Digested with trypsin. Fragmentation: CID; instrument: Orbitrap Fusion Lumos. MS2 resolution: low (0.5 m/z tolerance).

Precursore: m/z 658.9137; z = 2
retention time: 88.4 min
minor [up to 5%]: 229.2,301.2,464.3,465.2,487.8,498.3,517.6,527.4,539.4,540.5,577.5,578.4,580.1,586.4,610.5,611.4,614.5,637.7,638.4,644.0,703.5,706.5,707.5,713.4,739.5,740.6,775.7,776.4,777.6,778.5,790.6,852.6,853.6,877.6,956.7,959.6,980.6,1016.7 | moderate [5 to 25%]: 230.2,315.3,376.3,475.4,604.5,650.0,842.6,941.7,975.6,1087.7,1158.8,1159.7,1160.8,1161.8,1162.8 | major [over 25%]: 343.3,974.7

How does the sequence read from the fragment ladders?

The precursor's neutral mass is 1315.813 Da, given m/z 658.9137 and charge 2+.

With water plus a proton (19.018) as the starting point, the y ladder from the C-terminus reads:
y1 376.3: +357.3 = K(+229.16)
y2 475.4: +99.1 = V
y3 604.5: +129.1 = E
y4 703.5: +99.0 = V
y5 790.6: +87.1 = S
y6 877.6: +87.0 = S
y7 974.7: +97.1 = P
The last y ion falls 342.1 short of MH+, which corresponds to L/I with the terminal +229.16

b ions read from the N-terminal end; the starting point is a proton (1.007):
b1 343.3: +342.3 = L/I with the terminal +229.16
b3 527.4: +184.1 = a gap that fits A + L/I, or P + S (order open)
b4 614.5: +87.1 = S
b5 713.4: +98.9 = V
b6 842.6: +129.2 = E
b7 941.7: +99.1 = V
Gap between the last b ion and the whole peptide (MH+, less water): 357.1 = K(+229.16)

Assigned peptide (+229.16)-LPSSVEVK(+229.16), theoretical mass 1315.812 Da. The ladders do not distinguish L from I.

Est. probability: 0.99
Peak annotations:
315.3 → a1
343.3 → b1
376.3 → y1
475.4 → y2
487.8 → y7++
527.4 → b3
604.5 → y3
614.5 → b4
650.0 → precursor-H2O++
703.5 → y4
713.4 → b5
790.6 → y5
842.6 → b6
877.6 → y6
941.7 → b7
974.7 → y7
975.6 → y7 isotope